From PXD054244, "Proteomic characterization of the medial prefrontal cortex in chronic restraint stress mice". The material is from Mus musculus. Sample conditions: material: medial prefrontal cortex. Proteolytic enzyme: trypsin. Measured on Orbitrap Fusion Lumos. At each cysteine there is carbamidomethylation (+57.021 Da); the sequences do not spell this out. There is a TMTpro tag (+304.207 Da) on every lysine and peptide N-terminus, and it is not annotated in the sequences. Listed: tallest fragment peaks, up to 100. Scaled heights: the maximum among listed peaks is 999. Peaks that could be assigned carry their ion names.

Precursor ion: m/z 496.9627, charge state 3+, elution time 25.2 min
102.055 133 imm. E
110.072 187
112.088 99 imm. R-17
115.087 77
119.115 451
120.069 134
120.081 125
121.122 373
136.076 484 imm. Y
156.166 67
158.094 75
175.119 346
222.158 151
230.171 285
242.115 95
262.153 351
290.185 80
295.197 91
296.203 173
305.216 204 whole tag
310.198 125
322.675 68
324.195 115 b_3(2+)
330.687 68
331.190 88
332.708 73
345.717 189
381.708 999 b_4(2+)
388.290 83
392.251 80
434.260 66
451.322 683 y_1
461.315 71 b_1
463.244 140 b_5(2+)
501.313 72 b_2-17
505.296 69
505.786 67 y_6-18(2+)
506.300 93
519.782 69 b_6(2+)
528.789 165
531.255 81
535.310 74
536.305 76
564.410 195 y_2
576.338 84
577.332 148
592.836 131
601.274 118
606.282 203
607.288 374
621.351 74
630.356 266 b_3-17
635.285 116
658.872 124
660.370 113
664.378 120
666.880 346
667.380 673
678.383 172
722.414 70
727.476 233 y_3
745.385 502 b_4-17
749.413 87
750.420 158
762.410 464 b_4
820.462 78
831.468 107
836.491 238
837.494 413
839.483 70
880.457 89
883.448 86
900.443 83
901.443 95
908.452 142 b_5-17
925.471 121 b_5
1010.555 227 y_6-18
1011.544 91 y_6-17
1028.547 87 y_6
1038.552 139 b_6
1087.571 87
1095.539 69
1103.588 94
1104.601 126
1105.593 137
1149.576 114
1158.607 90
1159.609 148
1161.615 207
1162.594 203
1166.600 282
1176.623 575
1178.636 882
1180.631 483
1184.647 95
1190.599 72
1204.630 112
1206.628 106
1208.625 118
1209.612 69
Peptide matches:
1. RGEDYLK: 99%
Elemental formula: C54[13C]14H111N13[15N]4O19
Calculated mass: 1487.8593 Da
Protein's organism: Mus musculus
Order taken from the database: G2-E3